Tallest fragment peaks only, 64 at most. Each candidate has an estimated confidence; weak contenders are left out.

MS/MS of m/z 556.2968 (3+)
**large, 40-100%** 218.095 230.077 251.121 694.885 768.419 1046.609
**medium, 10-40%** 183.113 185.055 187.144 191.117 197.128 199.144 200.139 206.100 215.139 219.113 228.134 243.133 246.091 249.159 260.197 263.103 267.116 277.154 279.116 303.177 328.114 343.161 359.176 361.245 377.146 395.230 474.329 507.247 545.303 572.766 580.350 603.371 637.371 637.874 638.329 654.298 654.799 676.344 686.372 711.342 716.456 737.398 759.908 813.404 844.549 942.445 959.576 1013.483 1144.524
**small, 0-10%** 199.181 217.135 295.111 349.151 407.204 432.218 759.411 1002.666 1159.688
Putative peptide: MFDNLSDKLELTLK, probability 99%
Theoretical neutral mass: 1665.8648 Da
Precursor error: +2.3 ppm
Intensity explained: 42%
Bonds covered: 12 of 13
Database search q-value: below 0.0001
From protein: Signal recognition particle protein (ffh, Q8KD87)
Residues: 1-14
Fragment assignments:
* 260.197 = y(2)
* 361.245 = y(3)
* 474.329 = y(4)
* 603.371 = y(5)
* 716.456 = y(6)
* 844.549 = y(7)
* 959.576 = y(8)
* 1046.609 = y(9)
* 1159.688 = y(10)
* 580.350 = y(10) 2+
* 637.371 = y(11) 2+
* 694.885 = y(12) 2+
* 768.419 = y(13) 2+
* 279.116 = b(2)
* 686.372 = y(12)-NH3 2+
* 759.411 = y(13)-H2O 2+
* 759.908 = y(13)-NH3 2+
* 251.121 = a(2)
* 343.161 = int DNL
* 377.146 = int FDN
* 637.874 = y(11) 2+ 13C

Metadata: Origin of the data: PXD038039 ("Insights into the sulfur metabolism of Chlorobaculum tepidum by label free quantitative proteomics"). The sample under study is from Chlorobaculum tepidum TLS. The sample: material: whole cell lysate; time: 40 hours post incubation. Protease for the digest: trypsin. Fragmentation type: HCD.